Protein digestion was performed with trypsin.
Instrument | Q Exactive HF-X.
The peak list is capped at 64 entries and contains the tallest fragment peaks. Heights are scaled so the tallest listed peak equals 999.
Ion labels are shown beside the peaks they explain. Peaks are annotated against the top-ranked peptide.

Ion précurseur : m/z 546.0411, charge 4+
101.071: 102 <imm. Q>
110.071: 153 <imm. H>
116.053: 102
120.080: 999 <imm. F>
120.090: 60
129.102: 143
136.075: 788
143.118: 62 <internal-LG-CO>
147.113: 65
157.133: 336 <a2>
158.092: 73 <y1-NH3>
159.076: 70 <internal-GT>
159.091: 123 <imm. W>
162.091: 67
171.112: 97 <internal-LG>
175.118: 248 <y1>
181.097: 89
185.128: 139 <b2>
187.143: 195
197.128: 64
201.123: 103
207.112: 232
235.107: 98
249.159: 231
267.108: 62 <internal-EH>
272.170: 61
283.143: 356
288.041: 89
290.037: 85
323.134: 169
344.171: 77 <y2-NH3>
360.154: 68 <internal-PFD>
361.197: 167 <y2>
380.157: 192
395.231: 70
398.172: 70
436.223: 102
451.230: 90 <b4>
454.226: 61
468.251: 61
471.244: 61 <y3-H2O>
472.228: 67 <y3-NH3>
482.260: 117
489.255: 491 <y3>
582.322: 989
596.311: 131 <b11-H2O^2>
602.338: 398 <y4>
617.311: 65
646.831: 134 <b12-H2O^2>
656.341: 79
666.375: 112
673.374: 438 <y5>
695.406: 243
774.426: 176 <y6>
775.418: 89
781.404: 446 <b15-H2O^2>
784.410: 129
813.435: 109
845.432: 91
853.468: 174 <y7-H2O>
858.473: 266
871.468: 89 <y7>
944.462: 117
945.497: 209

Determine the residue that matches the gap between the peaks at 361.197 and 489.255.
The two peaks differ by 128.058; this matches glutamine (Q), residue mass 128.059.

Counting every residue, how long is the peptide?
Residues: 19.

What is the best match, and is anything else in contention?
ALEHKPFDLGTTPTAIQWR
Match confidence: 99%

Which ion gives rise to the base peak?
m/z 120.080 is labelled imm. F, which refers to the immonium ion of phenylalanine.

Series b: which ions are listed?
b2 and b4.

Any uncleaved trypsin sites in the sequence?
None present.

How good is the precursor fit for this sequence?
We calculate m/z 546.0417, so the error is -1.2 ppm.